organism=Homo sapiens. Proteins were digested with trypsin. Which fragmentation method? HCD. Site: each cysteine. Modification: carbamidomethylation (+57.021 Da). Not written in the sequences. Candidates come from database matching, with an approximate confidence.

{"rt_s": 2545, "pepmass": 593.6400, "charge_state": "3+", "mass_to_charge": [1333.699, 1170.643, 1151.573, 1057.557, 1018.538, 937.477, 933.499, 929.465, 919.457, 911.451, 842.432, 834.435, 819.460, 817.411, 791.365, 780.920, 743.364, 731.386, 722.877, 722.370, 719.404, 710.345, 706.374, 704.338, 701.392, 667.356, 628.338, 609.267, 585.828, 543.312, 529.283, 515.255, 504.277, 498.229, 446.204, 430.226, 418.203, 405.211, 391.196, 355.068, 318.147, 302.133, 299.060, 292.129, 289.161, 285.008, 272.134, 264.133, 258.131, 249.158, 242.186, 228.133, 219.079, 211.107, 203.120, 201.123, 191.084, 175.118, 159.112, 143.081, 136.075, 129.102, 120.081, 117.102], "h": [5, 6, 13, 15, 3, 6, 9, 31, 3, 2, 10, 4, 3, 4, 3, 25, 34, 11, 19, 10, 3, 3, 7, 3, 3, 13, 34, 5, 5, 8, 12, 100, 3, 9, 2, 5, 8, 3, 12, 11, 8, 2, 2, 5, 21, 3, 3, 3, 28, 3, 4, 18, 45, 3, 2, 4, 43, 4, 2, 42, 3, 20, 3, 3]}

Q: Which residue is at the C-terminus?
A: R, arginine.

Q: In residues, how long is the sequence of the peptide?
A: The peptide has 15 residues.

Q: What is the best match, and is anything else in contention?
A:
  SMVQYLKSVDIPENR - 99%

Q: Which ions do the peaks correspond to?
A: 136.075 is Imm-Y, 175.118 is y1, 191.084 is a2, 219.079 is b2, 228.133 is internal VQ, 242.186 is internal LK, 258.131 is y4^2+, 264.133 is internal QY-CO, 272.134 is y2-NH3, 289.161 is y2, 292.129 is internal QY, 302.133 is internal SVD, 318.147 is b3, 391.196 is internal VQY, 405.211 is internal QYL, 418.203 is y3, 430.226 is internal KSVD, 446.204 is b4, 498.229 is y4-NH3, 504.277 is internal VQYL, 515.255 is y4, 529.283 is y9^2+, 585.828 is y10^2+, 609.267 is b5, 628.338 is y5, 667.356 is y11^2+, 704.338 is b6-H2O, 722.877 is y12-NH3^2+, 731.386 is y12^2+, 743.364 is y6, 780.920 is y13^2+, 842.432 is y7, 911.451 is y8-H2O, 929.465 is y8, 937.477 is b8, 1018.538 is b9-H2O, 1057.557 is y9, 1151.573 is b10, 1170.643 is y10, 1333.699 is y11

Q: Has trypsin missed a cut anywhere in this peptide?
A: Count: 1. Location: after K7.

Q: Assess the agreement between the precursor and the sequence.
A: Using the theoretical m/z of 593.6417, one obtains an error of -2.9 ppm.

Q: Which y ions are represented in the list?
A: y1, y2, y3, y4, y5, y6, y7, y8, y9, y10, y11, y12 and y13.